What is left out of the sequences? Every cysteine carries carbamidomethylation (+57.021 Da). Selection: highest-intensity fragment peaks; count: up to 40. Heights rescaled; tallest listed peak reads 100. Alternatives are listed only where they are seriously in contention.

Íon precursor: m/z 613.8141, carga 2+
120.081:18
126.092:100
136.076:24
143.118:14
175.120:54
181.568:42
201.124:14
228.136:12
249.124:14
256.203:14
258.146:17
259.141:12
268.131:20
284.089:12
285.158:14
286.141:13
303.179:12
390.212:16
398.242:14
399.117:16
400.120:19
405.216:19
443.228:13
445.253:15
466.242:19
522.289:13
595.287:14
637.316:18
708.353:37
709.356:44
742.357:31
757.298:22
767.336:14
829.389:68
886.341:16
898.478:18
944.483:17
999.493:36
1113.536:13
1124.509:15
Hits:
1) LNK[+42.0106]SFEYQR | 99%
Modifications: acetylation on K3 | Formula: C55H83N15O17 | Calculated monoisotopic mass: 1225.6091 Da | Matched intensity: 49% | Taxon: Saccharomyces cerevisiae | Order taken from the database: none
Fragment assignments: Imm-F (120.08) | Imm-K(ac)-NH3 (126.09) | Imm-Y (136.08) | Imm-K(ac) (143.12) | y1 (175.12) | b2 (228.14) | y2 (303.18) | b3 (398.24) | K[+42.0106]SF internal (405.22) | y3 (466.24) | y4 (595.29) | y5 (742.36) | y6 (829.39) | y7 (999.49) | y8 (1113.54)

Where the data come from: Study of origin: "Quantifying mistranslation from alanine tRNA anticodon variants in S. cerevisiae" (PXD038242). The sample was obtained from Saccharomyces cerevisiae. Sample details: material: cells; medium: medium lacking leucine and uracil. The digesting enzyme was trypsin. Instrument and fragmentation method: Orbitrap Eclipse, HCD.